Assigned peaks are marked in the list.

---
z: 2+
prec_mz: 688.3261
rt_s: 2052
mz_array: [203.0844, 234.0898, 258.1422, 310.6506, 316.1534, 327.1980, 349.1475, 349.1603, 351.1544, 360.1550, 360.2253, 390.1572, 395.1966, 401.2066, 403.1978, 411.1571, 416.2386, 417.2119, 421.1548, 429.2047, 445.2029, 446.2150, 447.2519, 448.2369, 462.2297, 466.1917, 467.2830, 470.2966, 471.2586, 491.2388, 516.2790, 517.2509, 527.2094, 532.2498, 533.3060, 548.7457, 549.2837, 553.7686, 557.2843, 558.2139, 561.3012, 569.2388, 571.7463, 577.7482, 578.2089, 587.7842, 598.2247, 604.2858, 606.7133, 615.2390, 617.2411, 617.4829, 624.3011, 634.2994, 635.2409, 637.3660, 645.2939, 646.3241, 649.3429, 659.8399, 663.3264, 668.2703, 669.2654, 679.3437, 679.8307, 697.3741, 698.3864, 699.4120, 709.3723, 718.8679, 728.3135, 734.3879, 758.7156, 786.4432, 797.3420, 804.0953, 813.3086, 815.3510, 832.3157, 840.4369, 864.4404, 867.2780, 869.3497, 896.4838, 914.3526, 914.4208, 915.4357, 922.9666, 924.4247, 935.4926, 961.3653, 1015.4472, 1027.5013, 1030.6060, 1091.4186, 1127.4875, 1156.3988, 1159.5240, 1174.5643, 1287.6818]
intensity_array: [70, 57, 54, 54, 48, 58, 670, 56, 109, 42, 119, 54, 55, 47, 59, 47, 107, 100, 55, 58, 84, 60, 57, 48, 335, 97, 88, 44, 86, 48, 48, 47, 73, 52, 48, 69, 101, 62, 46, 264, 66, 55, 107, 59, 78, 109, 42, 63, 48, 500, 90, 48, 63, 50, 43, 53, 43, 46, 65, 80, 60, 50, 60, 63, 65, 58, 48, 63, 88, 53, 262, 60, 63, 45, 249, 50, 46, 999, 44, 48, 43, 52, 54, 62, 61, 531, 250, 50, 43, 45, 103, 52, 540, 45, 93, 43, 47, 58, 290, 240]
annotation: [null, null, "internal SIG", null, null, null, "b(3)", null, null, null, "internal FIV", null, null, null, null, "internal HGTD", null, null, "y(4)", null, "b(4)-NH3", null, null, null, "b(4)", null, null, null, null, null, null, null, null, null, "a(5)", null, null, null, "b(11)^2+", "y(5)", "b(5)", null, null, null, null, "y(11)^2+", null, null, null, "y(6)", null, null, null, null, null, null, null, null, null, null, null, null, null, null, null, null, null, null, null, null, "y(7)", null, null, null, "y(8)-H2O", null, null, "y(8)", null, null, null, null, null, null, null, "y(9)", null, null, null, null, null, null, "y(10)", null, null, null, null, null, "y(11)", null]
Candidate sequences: {"SNFIVSIGHGTDE": "99%"}
Mods: none
Elemental formula: C59H90N16O22
Precursor mass error: -2.8 ppm
Explained intensity: 50%
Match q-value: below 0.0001
Taxon: Caulobacter vibrioides
Cleavage: one end was not made by the enzyme

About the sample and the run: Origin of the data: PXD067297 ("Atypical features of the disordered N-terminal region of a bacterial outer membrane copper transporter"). The biological source of the sample is Caulobacter vibrioides NA1000. The sample: strain: NA1000; medium: PYE. Digestion protease: trypsin. Data were collected on timsTOF Pro.